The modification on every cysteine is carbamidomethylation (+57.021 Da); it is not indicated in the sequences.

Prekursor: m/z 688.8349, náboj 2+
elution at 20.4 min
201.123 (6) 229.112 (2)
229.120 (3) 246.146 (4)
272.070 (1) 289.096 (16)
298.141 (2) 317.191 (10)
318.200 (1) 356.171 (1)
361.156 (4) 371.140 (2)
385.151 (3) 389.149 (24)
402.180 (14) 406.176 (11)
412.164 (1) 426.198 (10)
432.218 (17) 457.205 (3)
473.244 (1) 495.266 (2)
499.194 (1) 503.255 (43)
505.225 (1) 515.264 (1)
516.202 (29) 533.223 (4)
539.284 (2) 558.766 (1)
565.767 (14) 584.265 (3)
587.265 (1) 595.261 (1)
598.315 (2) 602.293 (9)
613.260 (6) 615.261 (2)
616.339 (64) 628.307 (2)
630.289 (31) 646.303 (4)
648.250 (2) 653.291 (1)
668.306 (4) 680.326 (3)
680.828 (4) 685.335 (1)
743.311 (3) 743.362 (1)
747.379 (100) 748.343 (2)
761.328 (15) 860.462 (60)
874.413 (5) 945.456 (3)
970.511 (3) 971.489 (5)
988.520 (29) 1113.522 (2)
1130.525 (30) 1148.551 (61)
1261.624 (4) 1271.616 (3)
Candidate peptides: {"DLCQLMLADAAR": "tentative", "DLCQIMLADAAR": "doubtful"}
I/L variants: identical fragment masses.
Neutral mass: 1375.655 Da
Explained peaks under the best match:
a2	201.123
b2	229.120
internal-CQ	289.096
y3	317.191
a3	361.156
b3-H2O	371.140
b3	389.149
internal-LCQ	402.180
y4	432.218
b4-H2O	499.194
y5	503.255
internal-LCQL	515.264
internal-CQLM	533.223
a5	602.293
b5-NH3	613.260
y6	616.339
b5	630.289
precursor-NH3++	680.326
precursor-NH3++ M+1	680.828
y7	747.379
b6	761.328
y8	860.462
b7	874.413
b8	945.456
y9-H2O	970.511
y9-NH3	971.489
y9	988.520
y10	1148.551
y11	1261.624

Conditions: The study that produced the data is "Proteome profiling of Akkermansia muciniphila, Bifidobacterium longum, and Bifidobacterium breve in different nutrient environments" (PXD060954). The sample originates from Akkermansia muciniphila ATCC BAA-835. The protease used was trypsin. Which instrument? timsTOF Pro.